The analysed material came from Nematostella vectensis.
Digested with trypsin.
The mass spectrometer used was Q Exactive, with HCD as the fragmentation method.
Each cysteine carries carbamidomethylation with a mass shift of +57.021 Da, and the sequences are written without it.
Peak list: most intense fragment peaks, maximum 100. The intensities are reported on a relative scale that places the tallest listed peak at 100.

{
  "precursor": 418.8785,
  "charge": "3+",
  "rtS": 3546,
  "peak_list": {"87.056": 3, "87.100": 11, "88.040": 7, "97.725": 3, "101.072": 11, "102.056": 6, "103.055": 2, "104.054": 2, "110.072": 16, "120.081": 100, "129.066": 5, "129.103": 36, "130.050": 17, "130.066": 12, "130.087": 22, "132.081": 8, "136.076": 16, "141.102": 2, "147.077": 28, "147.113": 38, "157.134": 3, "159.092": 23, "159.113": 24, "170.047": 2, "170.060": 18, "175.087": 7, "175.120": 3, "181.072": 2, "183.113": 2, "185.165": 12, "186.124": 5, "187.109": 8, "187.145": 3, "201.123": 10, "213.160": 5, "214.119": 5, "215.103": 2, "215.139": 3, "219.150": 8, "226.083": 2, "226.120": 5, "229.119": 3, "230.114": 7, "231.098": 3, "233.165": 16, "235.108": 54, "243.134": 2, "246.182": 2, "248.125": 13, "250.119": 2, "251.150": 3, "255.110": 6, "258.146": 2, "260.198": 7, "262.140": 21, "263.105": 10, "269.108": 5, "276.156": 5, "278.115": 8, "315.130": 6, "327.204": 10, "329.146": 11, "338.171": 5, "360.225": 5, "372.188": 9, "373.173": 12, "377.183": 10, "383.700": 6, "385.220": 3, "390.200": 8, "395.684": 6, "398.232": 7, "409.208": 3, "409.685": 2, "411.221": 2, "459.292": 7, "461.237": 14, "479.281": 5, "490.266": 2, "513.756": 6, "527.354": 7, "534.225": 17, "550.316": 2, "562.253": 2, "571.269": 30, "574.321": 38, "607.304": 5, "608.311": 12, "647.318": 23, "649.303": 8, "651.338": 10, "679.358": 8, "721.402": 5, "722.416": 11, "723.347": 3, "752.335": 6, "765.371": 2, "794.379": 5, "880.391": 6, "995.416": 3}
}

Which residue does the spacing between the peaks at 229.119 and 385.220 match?
A gap of 156.101 fits arginine (R), residue mass 156.101.

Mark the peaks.
imm D at 88.040; imm Q at 101.072; imm F at 120.081; y1-H2O at 129.103; y1-NH3 at 130.087; y1 at 147.113; a2 at 201.123; b2 at 229.119; y2 at 262.140; AQD internal at 315.130; y3-H2O at 372.188; y3-NH3 at 373.173; b3 at 385.220; y3 at 390.200; y4 at 461.237; y8++ at 513.756; y9++ at 571.269; y5 at 608.311; b5 at 647.318; b6 at 794.379

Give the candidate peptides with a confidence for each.
LDRFDFAQDK
How sure: very high, 99%

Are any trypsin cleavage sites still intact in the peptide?
The enzyme failed to cut after R3, giving a count of 1.